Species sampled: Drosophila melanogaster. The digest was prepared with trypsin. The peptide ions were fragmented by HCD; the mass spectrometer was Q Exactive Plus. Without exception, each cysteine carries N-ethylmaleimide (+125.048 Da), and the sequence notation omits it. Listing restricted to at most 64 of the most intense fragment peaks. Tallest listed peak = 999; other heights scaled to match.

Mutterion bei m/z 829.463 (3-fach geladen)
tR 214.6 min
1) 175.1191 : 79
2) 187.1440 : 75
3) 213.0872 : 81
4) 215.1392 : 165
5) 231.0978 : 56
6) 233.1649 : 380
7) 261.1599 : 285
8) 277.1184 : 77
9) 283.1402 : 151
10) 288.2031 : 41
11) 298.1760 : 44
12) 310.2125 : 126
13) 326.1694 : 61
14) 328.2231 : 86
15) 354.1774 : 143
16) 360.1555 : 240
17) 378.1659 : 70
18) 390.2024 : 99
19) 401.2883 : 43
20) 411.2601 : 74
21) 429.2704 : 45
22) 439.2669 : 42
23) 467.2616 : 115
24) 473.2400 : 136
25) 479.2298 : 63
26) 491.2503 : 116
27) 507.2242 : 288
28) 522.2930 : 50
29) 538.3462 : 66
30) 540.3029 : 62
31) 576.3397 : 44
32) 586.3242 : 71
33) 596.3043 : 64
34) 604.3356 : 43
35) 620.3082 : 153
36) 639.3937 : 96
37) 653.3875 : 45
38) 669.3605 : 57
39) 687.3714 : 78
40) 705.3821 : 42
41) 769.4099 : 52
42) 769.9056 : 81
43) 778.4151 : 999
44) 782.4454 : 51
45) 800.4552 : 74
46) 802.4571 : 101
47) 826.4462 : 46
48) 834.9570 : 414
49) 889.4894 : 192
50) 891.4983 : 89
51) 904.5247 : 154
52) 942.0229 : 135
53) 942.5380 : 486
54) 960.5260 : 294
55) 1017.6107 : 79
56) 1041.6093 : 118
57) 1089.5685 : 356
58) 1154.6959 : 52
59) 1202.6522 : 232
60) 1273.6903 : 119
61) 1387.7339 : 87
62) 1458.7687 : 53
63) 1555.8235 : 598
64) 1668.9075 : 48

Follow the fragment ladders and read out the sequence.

Precursor record: m/z 829.463 | charge 3+ | neutral mass 2485.367 Da.

y ions read from the C-terminal end; the starting point is water plus a proton (19.018):
y1 175.1191: +156.1013 = R
y2 288.2031: +113.0840 = L/I
y3 401.2883: +113.0852 = L/I
y4 538.3462: +137.0579 = H
y5 639.3937: +101.0475 = T
y6 802.4571: +163.0634 = Y
y7 889.4894: +87.0323 = S
y8 960.5260: +71.0366 = A
y9 1089.5685: +129.0425 = E
y10 1202.6522: +113.0837 = L/I
y11 1273.6903: +71.0381 = A
y12 1387.7339: +114.0436 = N
y13 1458.7687: +71.0348 = A
y14 1555.8235: +97.0548 = P
y15 1668.9075: +113.0840 = L/I
Remaining mass between the last y ion and MH+: 817.47 = an unread stretch

b ladder as read from the N-terminus, with a proton (1.007) as the base:
b2 261.1599: +260.1526 = a mass that would fit F + L/I
b3 390.2024: +129.0425 = E
b4 491.2503: +101.0479 = T
b5 604.3356: +113.0853 = L/I
b6 705.3821: +101.0465 = T

The complement of y 1668.9075 lies 113.09 from b 705.3821: L/I

Reading, N- to C-terminus: <260.1526>ETLTLLPANALEASYTHLLR (unresolved stretches are given as masses). Read L as L or I.

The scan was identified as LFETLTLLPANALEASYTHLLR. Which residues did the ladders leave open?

LF accounts for the 260.1526 gap (calc. 260.152).
The peptide's calculated mass is 2485.358 Da.

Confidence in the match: 99%
Peaks accounted for:
ion	m/z
y1	175.1191
TL-CO internal	187.1440
ET-H2O internal	213.0872
TL internal	215.1392
ET internal	231.0978
a2	233.1649
b2	261.1599
FE internal	277.1184
PAN internal	283.1402
y2	288.2031
LTL-H2O internal	310.2125
LTL internal	328.2231
PANA internal	354.1774
FET-H2O internal	360.1555
FET internal	378.1659
b3	390.2024
y3	401.2883
TLTL internal	429.2704
PANAL internal	467.2616
b4-H2O	473.2400
b4	491.2503
y4	538.3462
a5	576.3397
b5-H2O	586.3242
PANALE internal	596.3043
b5	604.3356
y5	639.3937
b6-H2O	687.3714
b6	705.3821
y14-H2O^2+	769.4099
y14-NH3^2+	769.9056
y14^2+	778.4151
b7-H2O	800.4552
y6	802.4571
y15-NH3^2+	826.4462
y15^2+	834.9570
y7	889.4894
y16^2+	891.4983
y17^2+	942.0229
y8	960.5260
y9	1089.5685
y10	1202.6522
y11	1273.6903
y12	1387.7339
y13	1458.7687
y14	1555.8235
y15	1668.9075